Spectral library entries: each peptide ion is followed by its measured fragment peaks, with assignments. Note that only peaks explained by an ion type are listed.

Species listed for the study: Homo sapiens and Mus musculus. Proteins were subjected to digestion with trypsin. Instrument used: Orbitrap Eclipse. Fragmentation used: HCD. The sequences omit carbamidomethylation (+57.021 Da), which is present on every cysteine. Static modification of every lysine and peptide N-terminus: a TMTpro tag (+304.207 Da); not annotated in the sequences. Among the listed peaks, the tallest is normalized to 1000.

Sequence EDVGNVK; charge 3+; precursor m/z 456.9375
- 172.0717:57 <GN internal>
- 305.2146:208 <cleaved tag>
- 406.2624:38 <a1>
- 434.2573:217 <b1>
- 434.2939:15 <y1-NH3>
- 451.3203:888 <y1>
- 531.2739:34 <b2-H2O>
- 549.2844:1000 <b2>
- 550.3890:115 <y2>
- 620.3578:38 <a3>
- 647.4053:38 <y3-NH3>
- 648.3530:121 <b3>
- 664.4315:19 <y3>
- 677.3793:18 <a4>
- 704.4268:55 <y4-NH3>
- 705.3741:235 <b4>
- 791.4221:61 <a5>
- 819.4169:154 <b5>
P(correct): 0.98

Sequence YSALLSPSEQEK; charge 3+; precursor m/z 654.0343
- 157.0970:140 <SP-CO internal>
- 167.0814:136 <SP-H2O internal>
- 185.0920:141 <SP internal>
- 189.0868:32 <SE-CO internal>
- 199.0712:29 <SE-H2O internal>
- 217.0817:46 <SE internal>
- 240.0978:67 <EQ-H2O internal>
- 258.1084:45 <EQ internal>
- 296.1241:104 <PSE-H2O internal>
- 305.2144:176 <cleaved tag>
- 314.1347:77 <PSE internal>
- 345.7090:82 <y3-H2O++>
- 440.2831:91 <a1>
- 442.1931:49 <PSEQ internal>
- 451.3200:601 <y1>
- 468.2778:240 <b1>
- 511.2779:47 <y6++>
- 537.2993:68 <b2-H2O>
- 555.3098:284 <b2>
- 562.3522:79 <y2-H2O>
- 580.3628:369 <y2>
- 598.3519:148 <a3>
- 608.3364:107 <b3-H2O>
- 626.3470:1000 <b3>
- 690.4102:31 <y3-H2O>
- 691.3947:137 <y3-NH3>
- 708.4208:179 <y3>
- 711.4360:149 <a4>
- 739.4308:978 <b4>
- 819.4532:38 <y4-H2O>
- 824.5190:36 <a5>
- 837.4630:77 <y4>
- 852.5143:266 <b5>
- 906.4830:31 <y5-H2O>
- 907.4741:35 <y5-NH3>
- 911.5515:45 <a6>
- 921.5357:89 <b6-H2O>
- 924.4948:130 <y5>
- 939.5469:141 <b6>
- 1021.5477:88 <y6>
P(correct): 0.99

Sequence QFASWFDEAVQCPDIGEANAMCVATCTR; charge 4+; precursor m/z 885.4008
- 120.0805:406 <immonium F>
- 159.0914:721 <immonium W>
- 175.1186:203 <y1>
- 305.2143:352 <cleaved tag>
- 373.1176:222 <CPD internal>
- 433.2730:464 <b1>
- 537.2452:279 <y4>
- 580.3413:360 <b2>
- 608.2822:571 <y5>
- 651.3786:753 <b3>
- 707.3497:315 <y6>
- 720.3999:445 <b4-H2O>
- 738.4105:1000 <b4>
- 867.3811:670 <y7>
- 906.4789:239 <b5-H2O>
- 924.4893:398 <b5>
- 998.4213:384 <y8>
- 1069.4583:194 <y9>
- 1071.5574:191 <b6>
- 1183.5010:233 <y10>
- 1186.5848:198 <b7>
- 1254.5387:200 <y11>
- 1315.6272:170 <b8>
- 1386.6631:163 <b9>
- 1440.6023:342 <y13>
P(correct): 0.99

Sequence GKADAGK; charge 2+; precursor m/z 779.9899
- 305.2144:524 <cleaved tag>
- 362.2362:135 <b1>
- 451.3199:249 <y1>
- 508.3416:196 <y2>
- 579.3788:665 <y3>
- 619.3739:118 <KAD internal>
- 676.3942:89 <y4-H2O>
- 694.4049:233 <y4>
- 765.4413:169 <y5>
- 766.5428:188 <a2>
- 794.5376:400 <b2>
- 837.5800:98 <a3>
- 865.5739:250 <b3>
- 980.6013:1000 <b4>
- 1051.6379:207 <b5>
- 1108.6588:99 <b6>
- 1197.7440:45 <y6>
P(correct): 0.99

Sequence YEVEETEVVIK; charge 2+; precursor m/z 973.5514
- 136.0756:109 <immonium Y>
- 201.1233:78 <EV-CO internal>
- 213.0869:104 <ET-H2O internal>
- 229.1183:118 <EV internal>
- 231.0975:141 <ET internal>
- 241.0816:52 <EE-H2O internal>
- 259.0923:120 <EE internal>
- 305.2145:620 <cleaved tag>
- 330.1659:83 <TEV internal>
- 342.1294:103 <EET-H2O internal>
- 358.1603:50 <EVE internal>
- 360.1398:83 <EET internal>
- 440.2831:390 <a1>
- 451.3200:799 <y1>
- 468.2777:693 <b1>
- 564.4042:327 <y2>
- 569.3252:204 <a2>
- 597.3203:1000 <b2>
- 663.4727:248 <y3>
- 668.3940:139 <a3>
- 696.3882:421 <b3>
- 762.5391:64 <y4>
- 797.4350:71 <a4>
- 825.4299:461 <b4>
- 926.4809:62 <a5>
- 954.4717:279 <b5>
- 1037.5096:106 <b6-H2O>
- 1055.5184:198 <b6>
- 1056.5223:204 <b6 M+1>
- 1156.5614:107 <a7>
- 1157.5693:138 <a7 M+1>
- 1166.5522:142 <b7-H2O>
- 1184.5626:428 <b7>
- 1185.5641:464 <b7 M+1>
- 1283.6306:189 <b8>
- 1284.6333:219 <b8 M+1>
- 1382.6957:89 <b9>
- 1383.6958:125 <b9 M+1>
P(correct): 0.99